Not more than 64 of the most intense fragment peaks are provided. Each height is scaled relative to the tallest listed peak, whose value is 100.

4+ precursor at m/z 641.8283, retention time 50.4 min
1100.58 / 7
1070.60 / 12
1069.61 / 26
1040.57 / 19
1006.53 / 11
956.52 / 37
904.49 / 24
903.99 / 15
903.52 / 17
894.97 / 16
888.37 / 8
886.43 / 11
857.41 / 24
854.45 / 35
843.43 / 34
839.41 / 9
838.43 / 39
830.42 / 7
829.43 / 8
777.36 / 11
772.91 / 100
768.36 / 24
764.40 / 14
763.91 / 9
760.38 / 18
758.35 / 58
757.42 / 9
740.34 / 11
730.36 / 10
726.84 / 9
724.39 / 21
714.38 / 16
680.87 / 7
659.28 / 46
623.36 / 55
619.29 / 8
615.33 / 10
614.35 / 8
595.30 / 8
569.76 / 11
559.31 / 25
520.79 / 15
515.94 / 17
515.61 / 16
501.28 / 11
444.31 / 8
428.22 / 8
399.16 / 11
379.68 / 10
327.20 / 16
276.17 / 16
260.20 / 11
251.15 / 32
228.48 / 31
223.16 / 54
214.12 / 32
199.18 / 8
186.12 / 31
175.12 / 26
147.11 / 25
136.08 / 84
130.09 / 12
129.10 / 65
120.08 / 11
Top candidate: HSSSPYVVYPSDKPFLNSDLRR [99%]
Mods: none
Share of listed intensity explained: 48%
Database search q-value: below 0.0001
Source protein: Centrosomal protein of 57 kDa (CEP57, Q86XR8)
Residues: 31-52
Observed mass: 2563.284 Da
Residues the ladder does not order: H1-S4, P5-Y6, P14-D19, L20-R21
Marked peaks: immonium F = 120.08 | immonium Y = 136.08 | y1 = 175.12 | b7 2+ = 379.68 | b4 = 399.16 | int PSDK = 428.22 | y3 = 444.31 | y13 3+ = 515.61 | y13 3+ isotope = 515.94 | y9 2+ = 559.31 | y10-H2O 2+ = 614.35 | y10 2+ = 623.36 | b6 = 659.28 | y11 2+ = 680.87 | y12 2+ = 724.39 | b7-H2O = 740.34 | b7 = 758.35 | y13-H2O 2+ = 763.91 | y13-NH3 2+ = 764.40 | y13 2+ = 772.91 | b8-H2O = 839.41 | y14 2+ = 854.45 | b8 = 857.41 | y15-H2O 2+ = 894.97 | y15 2+ = 903.99 | y15 2+ isotope = 904.49 | y9-NH3 = 1100.58

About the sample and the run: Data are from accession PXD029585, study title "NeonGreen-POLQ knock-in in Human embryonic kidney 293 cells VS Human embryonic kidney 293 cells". Sample: Homo sapiens. Sample conditions: strain: HEK-293T; material: nuclear extract; extract: mNeonGreen-Trap immunoprecipitation. Digestion was done with trypsin. The measurements used Orbitrap Exploris 480 as the mass spectrometer and HCD for fragmentation.